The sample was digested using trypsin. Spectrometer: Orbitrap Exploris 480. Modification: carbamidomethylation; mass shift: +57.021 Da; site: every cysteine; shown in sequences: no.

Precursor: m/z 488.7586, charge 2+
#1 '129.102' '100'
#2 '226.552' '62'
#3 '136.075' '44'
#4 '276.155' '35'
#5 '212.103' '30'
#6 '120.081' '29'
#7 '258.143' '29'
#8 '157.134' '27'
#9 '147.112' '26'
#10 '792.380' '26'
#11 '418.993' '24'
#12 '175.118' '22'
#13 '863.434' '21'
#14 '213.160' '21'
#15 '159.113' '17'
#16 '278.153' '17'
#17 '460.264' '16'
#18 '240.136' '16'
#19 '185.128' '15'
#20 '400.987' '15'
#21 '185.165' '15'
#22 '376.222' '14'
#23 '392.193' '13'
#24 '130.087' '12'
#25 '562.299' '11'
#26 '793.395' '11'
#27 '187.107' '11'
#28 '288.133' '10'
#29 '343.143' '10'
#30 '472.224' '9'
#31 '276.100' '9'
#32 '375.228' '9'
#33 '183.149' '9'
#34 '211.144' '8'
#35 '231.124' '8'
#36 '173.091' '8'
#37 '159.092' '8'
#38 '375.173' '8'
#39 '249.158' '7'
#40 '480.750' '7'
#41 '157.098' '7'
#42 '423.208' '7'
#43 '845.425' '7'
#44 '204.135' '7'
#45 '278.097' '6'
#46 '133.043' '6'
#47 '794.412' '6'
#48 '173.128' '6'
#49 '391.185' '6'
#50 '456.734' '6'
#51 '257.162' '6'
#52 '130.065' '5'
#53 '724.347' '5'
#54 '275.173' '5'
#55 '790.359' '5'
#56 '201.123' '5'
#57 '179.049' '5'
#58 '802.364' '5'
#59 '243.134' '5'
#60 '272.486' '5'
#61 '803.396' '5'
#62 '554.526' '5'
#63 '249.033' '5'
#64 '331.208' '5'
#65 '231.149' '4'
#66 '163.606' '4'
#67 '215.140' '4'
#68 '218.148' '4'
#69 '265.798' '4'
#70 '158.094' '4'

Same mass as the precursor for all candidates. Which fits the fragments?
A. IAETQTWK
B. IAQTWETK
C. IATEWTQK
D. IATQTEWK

C, i.e. IATEWTQK. Ion matches (b and y): 5 for A, 4 for B, 7 for C and 4 for D.

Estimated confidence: high
What each peak is:
129.102	y1-H2O
130.087	y1-NH3
147.112	y1
157.134	a2
159.092	W immonium
185.128	b2
257.162	y2-H2O
258.143	y2-NH3
275.173	y2
376.222	y3
423.208	y7-H2O^2
562.299	y4
792.380	y6
845.425	y7-H2O
863.434	y7